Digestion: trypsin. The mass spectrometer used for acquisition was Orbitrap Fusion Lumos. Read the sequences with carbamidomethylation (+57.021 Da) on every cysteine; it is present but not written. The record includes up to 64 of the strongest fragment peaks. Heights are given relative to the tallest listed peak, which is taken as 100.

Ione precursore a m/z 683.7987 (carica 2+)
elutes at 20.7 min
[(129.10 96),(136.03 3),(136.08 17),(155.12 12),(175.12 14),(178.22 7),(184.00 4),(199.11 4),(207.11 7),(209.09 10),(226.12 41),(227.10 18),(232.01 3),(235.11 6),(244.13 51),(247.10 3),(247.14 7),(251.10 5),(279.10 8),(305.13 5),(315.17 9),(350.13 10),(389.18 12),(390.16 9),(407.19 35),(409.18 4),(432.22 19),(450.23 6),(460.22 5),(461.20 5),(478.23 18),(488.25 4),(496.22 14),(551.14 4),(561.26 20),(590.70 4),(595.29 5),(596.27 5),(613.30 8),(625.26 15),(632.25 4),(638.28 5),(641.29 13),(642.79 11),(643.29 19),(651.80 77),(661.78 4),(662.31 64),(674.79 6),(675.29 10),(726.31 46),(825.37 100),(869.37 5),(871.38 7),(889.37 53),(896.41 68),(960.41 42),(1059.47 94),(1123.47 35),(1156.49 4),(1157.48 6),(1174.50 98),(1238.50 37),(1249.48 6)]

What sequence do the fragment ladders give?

Neutral precursor mass: 1365.583 Da, from m/z 683.7987 at charge 2+.

y ions read from the C-terminal end; the starting point is water plus a proton (19.018):
y1 175.12: +156.10 = R
y3 409.18: +234.06 = maybe M(+15.99) + S; order not shown
y4 496.22: +87.04 = S
y5 625.26: +129.04 = E
y6 726.31: +101.05 = T
y7 889.37: +163.06 = Y
y8 960.41: +71.04 = A
y9 1123.47: +163.06 = Y
y10 1238.50: +115.03 = D
Gap between the last y ion and the whole peptide (MH+): 128.09 = K

Reading from the N-terminal end, the b series starts at a proton (1.007):
b2 244.13: +243.12 = maybe D + K, or R + S; order not shown
b3 407.19: +163.06 = Y
b4 478.23: +71.04 = A
b5 641.29: +163.06 = Y
b7 871.38: +230.09 = maybe E + T, or M + V; order not shown

Putting the steps together: KDYAYTES<234.06>R. This is not a full sequence.

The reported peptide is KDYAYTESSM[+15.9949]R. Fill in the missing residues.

SM[+15.9949] weighs 234.067, for the gap of 234.06.
Its calculated mass is 1365.587 Da, and the precursor gives 1365.583.

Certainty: 0.99
Annotated peaks: {"imm(Y)": 136.08, "y1": 175.12, "b2-H2O": 226.12, "b2-NH3": 227.10, "b2": 244.13, "y2-NH3": 305.13, "internal-DYA": 350.13, "b3-H2O": 389.18, "b3-NH3": 390.16, "b3": 407.19, "y3": 409.18, "y4-CH4SO": 432.22, "a4": 450.23, "b4-H2O": 460.22, "b4-NH3": 461.20, "b4": 478.23, "y4": 496.22, "y5-CH4SO": 561.26, "a5": 613.30, "y5": 625.26, "b5": 641.29, "precursor-CH4SO 2+": 651.80, "y6-CH4SO": 662.31, "precursor-H2O 2+": 674.79, "precursor-NH3 2+": 675.29, "y6": 726.31, "y7-CH4SO": 825.37, "b7": 871.38, "y7": 889.37, "y8-CH4SO": 896.41, "y8": 960.41, "y9-CH4SO": 1059.47, "y9": 1123.47, "y10-CH4SO": 1174.50, "y10": 1238.50}